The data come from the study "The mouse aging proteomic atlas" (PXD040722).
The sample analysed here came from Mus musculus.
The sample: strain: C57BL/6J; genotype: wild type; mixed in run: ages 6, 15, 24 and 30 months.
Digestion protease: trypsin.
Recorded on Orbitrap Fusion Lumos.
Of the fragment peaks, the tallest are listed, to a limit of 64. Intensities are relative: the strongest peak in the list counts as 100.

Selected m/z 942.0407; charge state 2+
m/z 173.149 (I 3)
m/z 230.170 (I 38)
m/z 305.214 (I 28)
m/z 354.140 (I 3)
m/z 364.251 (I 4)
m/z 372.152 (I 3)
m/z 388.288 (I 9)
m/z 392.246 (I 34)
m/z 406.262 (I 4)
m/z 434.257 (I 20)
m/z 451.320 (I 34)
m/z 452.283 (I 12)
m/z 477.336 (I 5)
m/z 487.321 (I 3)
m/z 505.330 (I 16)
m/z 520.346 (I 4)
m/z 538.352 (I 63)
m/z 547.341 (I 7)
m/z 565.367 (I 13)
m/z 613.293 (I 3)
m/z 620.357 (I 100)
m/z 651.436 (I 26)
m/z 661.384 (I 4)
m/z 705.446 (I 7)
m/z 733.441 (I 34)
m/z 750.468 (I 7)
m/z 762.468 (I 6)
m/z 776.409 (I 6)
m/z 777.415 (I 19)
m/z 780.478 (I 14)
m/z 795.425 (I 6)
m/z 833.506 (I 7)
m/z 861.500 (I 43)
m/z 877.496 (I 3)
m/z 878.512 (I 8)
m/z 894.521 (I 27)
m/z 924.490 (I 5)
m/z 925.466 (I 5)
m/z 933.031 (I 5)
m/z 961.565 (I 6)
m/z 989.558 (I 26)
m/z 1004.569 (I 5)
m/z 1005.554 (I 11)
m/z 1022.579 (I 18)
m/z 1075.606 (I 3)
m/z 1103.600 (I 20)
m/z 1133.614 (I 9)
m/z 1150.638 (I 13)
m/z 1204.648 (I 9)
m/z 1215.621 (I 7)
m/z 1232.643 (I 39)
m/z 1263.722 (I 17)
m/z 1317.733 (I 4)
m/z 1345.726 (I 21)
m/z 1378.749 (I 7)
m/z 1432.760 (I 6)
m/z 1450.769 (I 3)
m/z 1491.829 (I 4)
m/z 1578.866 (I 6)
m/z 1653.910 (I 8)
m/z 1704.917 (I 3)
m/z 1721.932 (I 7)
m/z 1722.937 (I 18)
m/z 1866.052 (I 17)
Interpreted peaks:
mz,ion
305.214,intact tag
354.140,internal QNE-H2O
364.251,a1
372.152,internal QNE
392.246,b1
451.320,y1
477.336,a2
487.321,b2-H2O
505.330,b2
520.346,y2-H2O
538.352,y2
620.357,b3
651.436,y3
705.446,a4
733.441,b4
762.468,y4-H2O
780.478,y4
833.506,a5
861.500,b5
877.496,y5-NH3
894.521,y5
933.031,precursor-H2O++
961.565,a6
989.558,b6
1004.569,y6-H2O
1005.554,y6-NH3
1022.579,y6
1075.606,a7
1103.600,b7
1133.614,y7-NH3
1150.638,y7
1204.648,a8
1215.621,b8-NH3
1232.643,b8
1263.722,y8
1317.733,a9
1345.726,b9
1378.749,y9
1432.760,b10
1491.829,y10
Proposed sequence: [TMTpro]-SLDLQQNEISK[TMTpro]
ID confidence: secure
Runners-up: none in contention
Mods: a TMTpro tag on the N-terminus and a TMTpro tag on K11
Molecular formula: C69[13C]14H141N17[15N]4O27
Share of listed intensity explained: 75%
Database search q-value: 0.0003
From protein: Leucine-rich repeat-containing protein 17 (Lrrc17, Q9CXD9)
Position in protein: 111-121
Neutral mass: 1882.067 Da
Order not shown by the fragments: none